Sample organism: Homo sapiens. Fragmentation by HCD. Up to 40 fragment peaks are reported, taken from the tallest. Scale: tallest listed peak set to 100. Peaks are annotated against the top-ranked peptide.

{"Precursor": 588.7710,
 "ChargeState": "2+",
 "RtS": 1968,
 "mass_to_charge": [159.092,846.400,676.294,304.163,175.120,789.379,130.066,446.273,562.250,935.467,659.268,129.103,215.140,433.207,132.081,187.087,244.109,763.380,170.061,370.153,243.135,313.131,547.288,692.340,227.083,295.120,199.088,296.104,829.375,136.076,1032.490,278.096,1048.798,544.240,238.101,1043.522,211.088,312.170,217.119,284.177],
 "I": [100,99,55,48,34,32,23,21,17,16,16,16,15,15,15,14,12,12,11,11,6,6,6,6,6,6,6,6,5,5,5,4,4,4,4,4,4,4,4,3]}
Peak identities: 175.12 -> y1; 304.16 -> y2; 433.21 -> y3; 562.25 -> y4; 676.29 -> y5; 789.38 -> y6; 846.40 -> y7; 544.24 -> y4-H2O; 659.27 -> y5-NH3; 829.38 -> y7-NH3; 313.13 -> b3-H2O; 370.15 -> b4-H2O; 244.11 -> WG internal; 159.09 -> imm. W
Peptide: GSWGLNEEER (0.99)
PTMs: none
Error: +5.7 ppm
Matched intensity: 67%
Source protein: Acetylcholine receptor subunit delta (CHRND, Q07001)
Location: 18-27
Organism: Homo sapiens